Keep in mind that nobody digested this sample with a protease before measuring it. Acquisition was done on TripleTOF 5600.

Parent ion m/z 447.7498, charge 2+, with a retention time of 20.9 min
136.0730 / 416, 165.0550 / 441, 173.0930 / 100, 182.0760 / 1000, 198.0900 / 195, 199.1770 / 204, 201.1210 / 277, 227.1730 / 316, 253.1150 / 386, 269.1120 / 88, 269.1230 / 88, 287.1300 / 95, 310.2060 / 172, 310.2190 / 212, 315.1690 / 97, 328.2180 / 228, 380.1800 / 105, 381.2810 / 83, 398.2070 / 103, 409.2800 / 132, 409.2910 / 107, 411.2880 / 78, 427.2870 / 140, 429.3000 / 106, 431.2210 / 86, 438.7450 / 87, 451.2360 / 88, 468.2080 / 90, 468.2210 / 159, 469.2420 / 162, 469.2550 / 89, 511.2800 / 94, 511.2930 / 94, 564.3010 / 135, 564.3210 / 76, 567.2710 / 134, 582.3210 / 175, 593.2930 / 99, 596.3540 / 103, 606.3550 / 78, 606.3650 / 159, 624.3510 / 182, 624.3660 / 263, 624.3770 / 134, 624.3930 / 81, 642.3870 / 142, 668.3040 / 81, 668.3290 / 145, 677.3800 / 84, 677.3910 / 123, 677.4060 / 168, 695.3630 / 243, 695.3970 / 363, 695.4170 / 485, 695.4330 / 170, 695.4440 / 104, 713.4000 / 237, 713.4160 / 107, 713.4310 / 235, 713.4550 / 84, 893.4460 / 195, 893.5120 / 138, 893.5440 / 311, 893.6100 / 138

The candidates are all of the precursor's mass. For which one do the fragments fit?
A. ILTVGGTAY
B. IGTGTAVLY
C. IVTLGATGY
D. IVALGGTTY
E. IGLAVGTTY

A, i.e. ILTVGGTAY. Count the b and y ions that match: 10 for A, 2 for B, 4 for C, 2 for D and 2 for E.

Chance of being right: 99%
Peak assignments:
182.0760: y1
253.1150: y2
468.2080: y5
567.2710: y6
668.3290: y7
227.1730: b2
328.2180: b3
427.2870: b4
642.3870: b7
713.4160: b8
310.2190: b3-H2O
409.2800: b4-H2O
624.3770: b7-H2O
695.4170: b8-H2O
199.1770: a2
438.7450: prec-H2O^2
287.1300: int(GGTA)
136.0730: Y immonium